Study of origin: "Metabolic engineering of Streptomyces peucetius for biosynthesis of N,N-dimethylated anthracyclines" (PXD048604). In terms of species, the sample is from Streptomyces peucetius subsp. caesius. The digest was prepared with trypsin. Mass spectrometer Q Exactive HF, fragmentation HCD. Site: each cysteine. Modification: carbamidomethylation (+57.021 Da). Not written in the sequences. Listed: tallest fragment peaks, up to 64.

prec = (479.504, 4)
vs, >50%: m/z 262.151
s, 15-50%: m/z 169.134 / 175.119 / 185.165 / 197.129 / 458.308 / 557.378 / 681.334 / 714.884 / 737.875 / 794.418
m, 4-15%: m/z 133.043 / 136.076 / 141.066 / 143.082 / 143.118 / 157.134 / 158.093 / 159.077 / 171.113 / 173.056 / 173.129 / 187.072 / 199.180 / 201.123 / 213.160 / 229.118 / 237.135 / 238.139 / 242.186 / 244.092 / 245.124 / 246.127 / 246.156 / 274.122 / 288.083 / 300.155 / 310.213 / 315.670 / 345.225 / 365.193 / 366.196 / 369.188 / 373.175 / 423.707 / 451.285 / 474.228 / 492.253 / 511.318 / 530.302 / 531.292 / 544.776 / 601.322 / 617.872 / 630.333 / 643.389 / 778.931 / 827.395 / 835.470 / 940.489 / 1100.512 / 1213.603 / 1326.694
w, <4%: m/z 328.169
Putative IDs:
- MPVILCINKTDRPDSR	confident
Molecular formula: C80H139N25O25S2; Monoisotopic mass: 1913.9815 Da; Share of listed intensity explained: 35%; Bond coverage: 10 of 15
Fragment matches: 133.043 (imm(C(cam))), 158.093 (y1-NH3), 175.119 (y1), 245.124 (y2-NH3), 262.151 (y2), 310.213 (internal PVI), 315.670 (y5 2+), 328.169 (b3), 369.188 (internal DRP), 423.707 (y7 2+), 474.228 (y4), 492.253 (y12 3+), 544.776 (y9 2+), 601.322 (y10 2+), 630.333 (y5), 681.334 (y11 2+), 737.875 (y12 2+), 794.418 (y13 2+)
Likely co-fragmented peptide: GDDLVLVAR/2 at m/z 479.27, with 173.056 (b2), 246.156 (y2), 288.083 (b3), 345.225 (y3), 458.308 (y4), 557.378 (y5)